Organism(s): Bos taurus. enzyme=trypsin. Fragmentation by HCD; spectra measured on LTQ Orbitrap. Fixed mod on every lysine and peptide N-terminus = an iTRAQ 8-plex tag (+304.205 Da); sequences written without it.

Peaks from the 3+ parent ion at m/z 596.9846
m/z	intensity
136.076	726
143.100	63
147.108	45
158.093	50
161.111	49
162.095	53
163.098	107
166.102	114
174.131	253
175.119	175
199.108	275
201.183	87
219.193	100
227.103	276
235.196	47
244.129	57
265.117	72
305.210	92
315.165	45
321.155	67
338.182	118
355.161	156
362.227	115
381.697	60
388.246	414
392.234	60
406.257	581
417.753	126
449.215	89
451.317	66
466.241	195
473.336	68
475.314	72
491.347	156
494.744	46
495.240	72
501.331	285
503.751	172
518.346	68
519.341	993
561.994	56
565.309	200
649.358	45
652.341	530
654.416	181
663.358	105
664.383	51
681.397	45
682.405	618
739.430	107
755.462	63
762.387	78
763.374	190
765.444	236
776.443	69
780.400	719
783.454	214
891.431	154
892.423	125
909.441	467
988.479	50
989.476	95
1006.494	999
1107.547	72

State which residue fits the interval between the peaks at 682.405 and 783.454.
The interval measures 101.049 and matches threonine (T), residue mass 101.048.

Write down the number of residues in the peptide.
The peptide has 12 residues.

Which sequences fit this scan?
TIYTPEQSVQYR
P(correct): 99%
Alternative assignments: none

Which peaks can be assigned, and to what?
  136.08 imm. Y
  158.09 y1-NH3
  175.12 y1
  199.11 internal TP
  227.10 internal PE
  265.12 internal YT
  305.21 cleaved tag
  315.17 internal QSV
  321.16 y2-NH3
  338.18 y2
  355.16 internal PEQ
  381.70 y6-H2O^2
  406.26 b1
  449.22 y3-NH3
  466.24 y3
  491.35 a2
  494.74 y8-H2O^2
  495.24 y8-NH3^2
  501.33 b2-H2O
  503.75 y8^2
  519.34 b2
  565.31 y4
  652.34 y5
  654.42 a3
  682.41 b3
  755.46 a4
  762.39 y6-H2O
  763.37 y6-NH3
  765.44 b4-H2O
  780.40 y6
  783.45 b4
  891.43 y7-H2O
  892.42 y7-NH3
  909.44 y7
  988.48 y8-H2O
  989.48 y8-NH3
  1006.49 y8
  1107.55 y9

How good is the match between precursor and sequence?
Since the calculated m/z is 596.9860, the error works out to -2.3 ppm.

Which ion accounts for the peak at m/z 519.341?
m/z: 519.341 | Ion: b2 | Description: the first 2 residues (TI), charge 1+